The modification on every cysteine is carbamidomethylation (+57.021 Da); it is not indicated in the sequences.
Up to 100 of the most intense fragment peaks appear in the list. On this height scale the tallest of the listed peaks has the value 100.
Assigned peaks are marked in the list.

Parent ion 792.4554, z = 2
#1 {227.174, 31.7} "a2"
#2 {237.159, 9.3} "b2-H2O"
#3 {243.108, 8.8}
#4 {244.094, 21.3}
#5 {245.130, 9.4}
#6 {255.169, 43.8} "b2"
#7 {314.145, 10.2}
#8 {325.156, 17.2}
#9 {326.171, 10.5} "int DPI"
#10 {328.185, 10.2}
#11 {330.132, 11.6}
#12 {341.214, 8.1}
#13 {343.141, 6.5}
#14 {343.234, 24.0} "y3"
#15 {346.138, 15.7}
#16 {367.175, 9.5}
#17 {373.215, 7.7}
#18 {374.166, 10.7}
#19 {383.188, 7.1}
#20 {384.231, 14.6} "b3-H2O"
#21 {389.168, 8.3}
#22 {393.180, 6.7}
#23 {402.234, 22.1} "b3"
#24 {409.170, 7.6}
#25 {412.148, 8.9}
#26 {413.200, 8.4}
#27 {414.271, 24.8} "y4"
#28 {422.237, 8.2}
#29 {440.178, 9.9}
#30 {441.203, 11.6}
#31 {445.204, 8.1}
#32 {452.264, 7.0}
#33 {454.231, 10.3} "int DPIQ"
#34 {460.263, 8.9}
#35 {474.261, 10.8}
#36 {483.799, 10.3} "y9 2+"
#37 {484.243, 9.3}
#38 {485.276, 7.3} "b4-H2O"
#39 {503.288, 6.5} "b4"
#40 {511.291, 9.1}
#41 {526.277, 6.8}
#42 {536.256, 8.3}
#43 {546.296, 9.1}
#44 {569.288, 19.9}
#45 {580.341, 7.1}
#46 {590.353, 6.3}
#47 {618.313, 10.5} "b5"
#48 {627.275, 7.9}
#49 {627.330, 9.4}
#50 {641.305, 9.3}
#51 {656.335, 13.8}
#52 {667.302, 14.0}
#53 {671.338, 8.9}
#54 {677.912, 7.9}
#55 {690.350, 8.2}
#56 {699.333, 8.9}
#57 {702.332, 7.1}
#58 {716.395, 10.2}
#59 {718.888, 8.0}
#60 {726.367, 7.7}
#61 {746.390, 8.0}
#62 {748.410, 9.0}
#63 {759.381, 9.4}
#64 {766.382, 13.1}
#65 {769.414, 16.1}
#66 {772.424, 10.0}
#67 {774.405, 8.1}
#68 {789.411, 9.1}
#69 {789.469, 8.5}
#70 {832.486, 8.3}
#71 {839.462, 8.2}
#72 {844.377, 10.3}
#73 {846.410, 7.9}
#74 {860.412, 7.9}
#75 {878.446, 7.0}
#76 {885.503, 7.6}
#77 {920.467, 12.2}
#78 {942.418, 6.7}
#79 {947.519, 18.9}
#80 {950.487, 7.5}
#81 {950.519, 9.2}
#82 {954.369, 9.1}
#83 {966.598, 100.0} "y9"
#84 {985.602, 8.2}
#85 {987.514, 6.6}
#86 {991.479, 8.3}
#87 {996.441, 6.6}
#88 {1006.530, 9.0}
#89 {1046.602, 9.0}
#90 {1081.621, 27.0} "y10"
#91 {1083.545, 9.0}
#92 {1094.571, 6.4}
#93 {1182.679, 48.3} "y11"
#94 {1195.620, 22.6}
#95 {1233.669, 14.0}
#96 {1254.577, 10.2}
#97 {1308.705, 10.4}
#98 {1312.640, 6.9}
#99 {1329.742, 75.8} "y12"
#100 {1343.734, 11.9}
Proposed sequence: [Acetyl]-LVFTDPIQTLAPVK 35%

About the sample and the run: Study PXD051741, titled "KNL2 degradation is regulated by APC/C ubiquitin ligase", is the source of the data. Sample organism: Arabidopsis thaliana. Sample conditions: extract: IgG bead affinity purification, in-gel tryptic digest. Protease used: trypsin. Instrument = maXis.